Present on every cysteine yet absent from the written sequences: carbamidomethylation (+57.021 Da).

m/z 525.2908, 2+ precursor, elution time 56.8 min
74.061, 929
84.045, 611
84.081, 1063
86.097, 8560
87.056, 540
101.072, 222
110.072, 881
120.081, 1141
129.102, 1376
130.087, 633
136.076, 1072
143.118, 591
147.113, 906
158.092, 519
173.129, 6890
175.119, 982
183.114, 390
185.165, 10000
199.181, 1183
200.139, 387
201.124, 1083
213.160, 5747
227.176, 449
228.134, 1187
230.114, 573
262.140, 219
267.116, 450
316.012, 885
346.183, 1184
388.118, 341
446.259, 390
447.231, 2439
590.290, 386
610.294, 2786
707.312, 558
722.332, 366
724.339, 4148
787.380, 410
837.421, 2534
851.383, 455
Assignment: VLLNYTGNR (secure)
Modifications: none
Theoretical neutral mass: 1048.5665 Da
Error: +0.5 ppm
Intensity explained: 69%
Bond coverage: 6 of 8
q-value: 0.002
Neutral mass: 1048.567 Da
Stretches of unproven order: V1-L2, G7-N8
Annotation: [(175.119, "y1"), (346.183, "y3"), (447.231, "y4"), (610.294, "y5"), (724.339, "y6"), (837.421, "y7"), (213.160, "b2"), (158.092, "y1-NH3"), (707.312, "y6-NH3"), (185.165, "a2"), (199.181, "internal LL-CO"), (200.139, "internal LN-CO"), (227.176, "internal LL"), (228.134, "internal LN"), (74.061, "Imm-T"), (86.097, "Imm-L/I"), (87.056, "Imm-N"), (136.076, "Imm-Y")]

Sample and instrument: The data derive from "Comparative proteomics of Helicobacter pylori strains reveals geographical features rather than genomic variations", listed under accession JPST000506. The sample: organism: Helicobacter pylori. The sample was digested using trypsin.